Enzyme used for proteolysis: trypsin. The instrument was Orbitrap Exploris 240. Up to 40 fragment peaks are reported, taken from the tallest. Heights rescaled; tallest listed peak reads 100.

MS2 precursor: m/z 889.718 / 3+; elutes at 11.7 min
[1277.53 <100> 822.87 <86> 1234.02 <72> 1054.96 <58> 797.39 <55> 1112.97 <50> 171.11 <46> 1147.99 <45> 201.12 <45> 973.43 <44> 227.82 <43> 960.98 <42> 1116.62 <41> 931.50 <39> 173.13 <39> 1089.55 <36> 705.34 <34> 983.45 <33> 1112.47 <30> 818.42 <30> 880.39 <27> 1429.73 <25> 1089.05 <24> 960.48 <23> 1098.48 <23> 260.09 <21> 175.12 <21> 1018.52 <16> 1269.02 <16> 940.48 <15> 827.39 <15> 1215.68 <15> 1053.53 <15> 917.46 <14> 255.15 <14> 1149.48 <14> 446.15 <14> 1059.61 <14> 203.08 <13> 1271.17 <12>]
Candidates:
  ISGDADYWDFRQDDADYFSQPR (almost certain)
PTMs: none
Cleavages seen: 12 of 21
What each peak is:
| m/z | ion |
|---|---|
| 173.13 | a2 |
| 175.12 | y1 |
| 201.12 | b2 |
| 255.15 | y2-NH3 |
| 260.09 | SGD internal |
| 797.39 | y6 |
| 822.87 | y13²⁺ |
| 880.39 | y14²⁺ |
| 973.43 | y15²⁺ |
| 983.45 | y8 |
| 1054.96 | y16²⁺ |
| 1098.48 | y9 |
| 1112.47 | y17²⁺ |
| 1112.97 | y17²⁺ iso1 |
| 1147.99 | y18²⁺ |
| 1234.02 | y20²⁺ |
| 1269.02 | y21-NH3²⁺ |
| 1277.53 | y21²⁺ |